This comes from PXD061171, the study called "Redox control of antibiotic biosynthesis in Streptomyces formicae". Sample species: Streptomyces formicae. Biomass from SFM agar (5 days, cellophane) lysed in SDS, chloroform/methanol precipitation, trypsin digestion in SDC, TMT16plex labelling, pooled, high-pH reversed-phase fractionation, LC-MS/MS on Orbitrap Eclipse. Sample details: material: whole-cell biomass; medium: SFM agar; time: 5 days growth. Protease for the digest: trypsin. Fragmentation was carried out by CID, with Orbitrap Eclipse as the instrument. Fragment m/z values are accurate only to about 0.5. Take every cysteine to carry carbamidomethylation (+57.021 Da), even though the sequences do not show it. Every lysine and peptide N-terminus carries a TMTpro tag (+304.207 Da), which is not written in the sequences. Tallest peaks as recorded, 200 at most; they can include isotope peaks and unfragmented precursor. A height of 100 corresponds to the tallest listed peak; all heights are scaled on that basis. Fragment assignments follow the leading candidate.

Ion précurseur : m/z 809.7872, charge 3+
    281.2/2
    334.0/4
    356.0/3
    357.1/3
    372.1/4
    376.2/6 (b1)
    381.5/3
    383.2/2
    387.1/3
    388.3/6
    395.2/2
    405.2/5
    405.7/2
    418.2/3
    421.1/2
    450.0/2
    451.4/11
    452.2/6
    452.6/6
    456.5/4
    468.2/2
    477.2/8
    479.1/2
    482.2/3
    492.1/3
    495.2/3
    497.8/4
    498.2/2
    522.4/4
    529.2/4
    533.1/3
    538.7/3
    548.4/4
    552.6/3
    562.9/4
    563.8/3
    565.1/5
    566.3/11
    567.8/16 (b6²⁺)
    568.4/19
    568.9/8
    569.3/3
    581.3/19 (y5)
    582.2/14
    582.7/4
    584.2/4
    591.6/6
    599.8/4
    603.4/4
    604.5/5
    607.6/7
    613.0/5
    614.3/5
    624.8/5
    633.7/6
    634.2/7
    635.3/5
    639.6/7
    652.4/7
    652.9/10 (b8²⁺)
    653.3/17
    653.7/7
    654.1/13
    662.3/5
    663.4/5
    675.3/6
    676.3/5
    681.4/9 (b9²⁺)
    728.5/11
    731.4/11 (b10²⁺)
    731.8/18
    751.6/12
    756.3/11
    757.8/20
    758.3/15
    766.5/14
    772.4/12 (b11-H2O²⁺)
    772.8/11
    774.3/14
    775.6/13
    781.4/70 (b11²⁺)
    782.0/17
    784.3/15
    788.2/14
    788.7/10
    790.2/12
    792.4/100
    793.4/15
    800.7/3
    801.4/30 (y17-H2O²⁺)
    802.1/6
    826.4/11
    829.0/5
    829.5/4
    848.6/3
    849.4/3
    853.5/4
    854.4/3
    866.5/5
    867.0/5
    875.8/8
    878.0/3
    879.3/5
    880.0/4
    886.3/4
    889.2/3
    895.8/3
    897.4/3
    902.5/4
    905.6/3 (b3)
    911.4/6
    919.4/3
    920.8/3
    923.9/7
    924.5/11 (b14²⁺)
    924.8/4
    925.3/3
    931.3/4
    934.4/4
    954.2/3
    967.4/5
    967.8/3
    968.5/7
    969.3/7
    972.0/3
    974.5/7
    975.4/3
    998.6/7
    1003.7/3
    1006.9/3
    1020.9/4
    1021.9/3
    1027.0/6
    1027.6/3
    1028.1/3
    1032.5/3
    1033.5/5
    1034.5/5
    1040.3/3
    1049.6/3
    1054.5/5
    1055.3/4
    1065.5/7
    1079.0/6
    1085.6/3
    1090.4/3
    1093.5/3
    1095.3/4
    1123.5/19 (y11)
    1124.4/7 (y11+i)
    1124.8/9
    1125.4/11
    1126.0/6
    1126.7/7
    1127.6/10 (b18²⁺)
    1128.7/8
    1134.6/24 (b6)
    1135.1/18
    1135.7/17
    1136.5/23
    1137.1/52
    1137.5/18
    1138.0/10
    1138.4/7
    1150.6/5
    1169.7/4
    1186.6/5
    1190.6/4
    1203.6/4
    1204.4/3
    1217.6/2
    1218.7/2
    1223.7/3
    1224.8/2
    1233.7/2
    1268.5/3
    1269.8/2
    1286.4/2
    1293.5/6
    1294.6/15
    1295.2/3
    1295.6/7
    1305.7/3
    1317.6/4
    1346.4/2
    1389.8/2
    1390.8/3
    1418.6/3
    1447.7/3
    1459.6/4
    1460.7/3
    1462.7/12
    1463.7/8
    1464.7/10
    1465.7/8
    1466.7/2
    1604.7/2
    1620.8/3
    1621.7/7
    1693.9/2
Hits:
1) AKPGGDAVGVTIGDFATSR: 99%
Mods: only the fixed ones | Chemical formula: C94[13C]14H177N25[15N]4O33 | Theoretical neutral mass: 2426.3415 Da | Bond coverage: 9 of 18 | Taxon: Streptomyces formicae